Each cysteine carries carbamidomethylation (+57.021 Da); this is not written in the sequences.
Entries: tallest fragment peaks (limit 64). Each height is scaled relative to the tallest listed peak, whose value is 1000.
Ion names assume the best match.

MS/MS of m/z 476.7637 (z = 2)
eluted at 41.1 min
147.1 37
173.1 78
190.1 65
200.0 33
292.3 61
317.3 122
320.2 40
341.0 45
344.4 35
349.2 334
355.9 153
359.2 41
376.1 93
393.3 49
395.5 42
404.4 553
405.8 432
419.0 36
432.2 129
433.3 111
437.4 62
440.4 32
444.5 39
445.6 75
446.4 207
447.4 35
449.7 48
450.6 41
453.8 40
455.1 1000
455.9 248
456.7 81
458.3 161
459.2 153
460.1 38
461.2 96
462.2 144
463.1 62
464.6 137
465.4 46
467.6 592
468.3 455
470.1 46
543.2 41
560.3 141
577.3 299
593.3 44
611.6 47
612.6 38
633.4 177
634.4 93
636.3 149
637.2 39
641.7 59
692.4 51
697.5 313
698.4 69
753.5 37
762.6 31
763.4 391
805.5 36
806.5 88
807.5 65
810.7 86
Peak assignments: 147.1: y1, 317.3: y3, 432.2: y4, 560.3: y5, 697.5: y6, 349.2: y6²⁺, 405.8: y7²⁺, 393.3: b3, 636.3: b5, 806.5: b7, 467.6: precursor-H2O²⁺, 637.2: b5 iso1, 698.4: y6 iso1
Candidates, best first:
* (+43.01)-VIHQDGIK (0.80)
Measured neutral mass: 951.513 Da

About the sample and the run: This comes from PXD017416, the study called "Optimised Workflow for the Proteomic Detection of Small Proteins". In terms of species, the sample is from Bacillus subtilis subsp. subtilis str. 168. Sample details: strain: 168 trp+; material: cells; extract: Lys-C digest; method: LTQ Orbitrap Elite, CID. Peptide fragmentation: CID. Fragment tolerance: 0.5 m/z.